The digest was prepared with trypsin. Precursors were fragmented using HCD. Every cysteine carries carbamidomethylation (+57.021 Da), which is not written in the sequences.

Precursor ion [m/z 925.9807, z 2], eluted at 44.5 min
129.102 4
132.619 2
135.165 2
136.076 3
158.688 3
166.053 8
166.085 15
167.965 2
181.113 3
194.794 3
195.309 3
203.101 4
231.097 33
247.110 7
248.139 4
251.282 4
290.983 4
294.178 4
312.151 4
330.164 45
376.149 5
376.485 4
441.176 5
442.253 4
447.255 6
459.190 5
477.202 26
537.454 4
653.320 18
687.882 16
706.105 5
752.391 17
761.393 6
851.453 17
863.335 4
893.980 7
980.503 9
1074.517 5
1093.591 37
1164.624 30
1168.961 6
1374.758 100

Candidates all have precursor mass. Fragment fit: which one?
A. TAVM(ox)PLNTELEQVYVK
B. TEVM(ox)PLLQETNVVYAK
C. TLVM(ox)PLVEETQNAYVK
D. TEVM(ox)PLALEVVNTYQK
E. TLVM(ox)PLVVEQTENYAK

Answer: D (TEVM(ox)PLALEVVNTYQK).

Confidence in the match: 0.99
Matched peaks:
* 129.102 = y1-H2O
* 136.076 = imm(Y)
* 203.101 = a2
* 231.097 = b2
* 247.110 = internal VM(ox)
* 312.151 = b3-H2O
* 330.164 = b3
* 459.190 = b4-H2O
* 477.202 = b4
* 653.320 = y5
* 687.882 = y12^2
* 752.391 = y6
* 761.393 = y13^2
* 851.453 = y7
* 893.980 = prec-CH4SO^2
* 980.503 = y8
* 1093.591 = y9
* 1164.624 = y10
* 1374.758 = y12